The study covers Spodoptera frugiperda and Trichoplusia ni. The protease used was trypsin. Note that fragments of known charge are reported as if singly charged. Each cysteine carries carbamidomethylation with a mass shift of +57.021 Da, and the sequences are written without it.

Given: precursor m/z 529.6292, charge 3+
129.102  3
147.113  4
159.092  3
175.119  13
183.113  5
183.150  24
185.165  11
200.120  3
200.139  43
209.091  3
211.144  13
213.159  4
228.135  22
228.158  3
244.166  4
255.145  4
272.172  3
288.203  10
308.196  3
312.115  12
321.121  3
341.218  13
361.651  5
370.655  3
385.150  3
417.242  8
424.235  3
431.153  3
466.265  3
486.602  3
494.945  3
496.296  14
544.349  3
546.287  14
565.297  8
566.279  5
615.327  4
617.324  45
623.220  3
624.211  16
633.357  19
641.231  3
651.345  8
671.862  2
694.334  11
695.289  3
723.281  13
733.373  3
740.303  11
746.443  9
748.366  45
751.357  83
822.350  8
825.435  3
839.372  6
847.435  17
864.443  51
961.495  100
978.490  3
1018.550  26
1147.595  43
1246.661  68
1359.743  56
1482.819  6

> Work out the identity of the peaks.
y1 +R (175.119), y4 +HIA (496.296), y5 +H (633.357), y6 +L (746.443), y8++ +NA (466.265), y9 +S (1018.550), y10 +E (1147.595), y11 +V (1246.661), y12 +L (1359.743), b2 +NL (228.135), b3 +L (341.218), b10++ (546.287), y10-H2O++ (565.297), y11-NH3++ (615.327), y12-NH3++ (671.862), a2 (200.139)

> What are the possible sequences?
NLLVESNALHHIAR [very high]

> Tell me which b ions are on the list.
b2, b3 and b10.

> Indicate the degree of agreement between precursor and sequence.
The m/z should be 529.6302 in theory, so the error is -2.0 ppm.